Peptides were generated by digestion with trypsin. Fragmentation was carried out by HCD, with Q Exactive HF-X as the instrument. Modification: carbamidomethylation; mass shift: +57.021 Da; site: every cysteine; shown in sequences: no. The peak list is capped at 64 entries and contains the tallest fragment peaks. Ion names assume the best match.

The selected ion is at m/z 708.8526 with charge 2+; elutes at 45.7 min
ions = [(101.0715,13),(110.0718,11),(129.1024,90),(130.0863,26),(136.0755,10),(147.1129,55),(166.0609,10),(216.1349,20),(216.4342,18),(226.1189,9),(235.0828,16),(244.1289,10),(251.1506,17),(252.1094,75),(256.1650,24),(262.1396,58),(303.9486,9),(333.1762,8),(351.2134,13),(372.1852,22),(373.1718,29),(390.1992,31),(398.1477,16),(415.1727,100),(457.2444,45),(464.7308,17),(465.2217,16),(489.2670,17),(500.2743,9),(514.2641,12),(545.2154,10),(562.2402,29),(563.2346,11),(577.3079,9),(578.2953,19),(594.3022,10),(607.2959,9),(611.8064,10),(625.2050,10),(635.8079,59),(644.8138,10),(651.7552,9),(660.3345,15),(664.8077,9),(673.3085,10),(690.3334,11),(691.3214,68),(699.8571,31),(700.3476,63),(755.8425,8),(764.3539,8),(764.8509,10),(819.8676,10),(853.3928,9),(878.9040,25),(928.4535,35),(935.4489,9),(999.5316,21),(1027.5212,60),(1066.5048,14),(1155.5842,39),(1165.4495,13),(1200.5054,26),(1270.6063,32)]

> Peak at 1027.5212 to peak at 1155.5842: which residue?
The gap is 128.0630, which matches glutamine (Q), residue mass 128.0586.

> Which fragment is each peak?
147.1129	y1+
262.1396	y2+
390.1992	y3+
489.2670	y4+
1066.5048	y9+
611.8064	y10++
660.3345	y11++
351.2134	b3+
577.3079	b5+
928.4535	b8+
464.7308	b8++
1027.5212	b9+
514.2641	b9++
1155.5842	b10+
578.2953	b10++
1270.6063	b11+
635.8079	b11++
129.1024	y1-H2O+
130.0863	y1-NH3+
244.1289	y2-H2O+
372.1852	y3-H2O+
373.1718	y3-NH3+
999.5316	a9+
699.8571	prec-H2O++
700.3476	prec-NH3++
101.0715	Imm-Q
136.0755	Imm-Y

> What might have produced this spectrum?
1) PPRPETSYVQDK 90%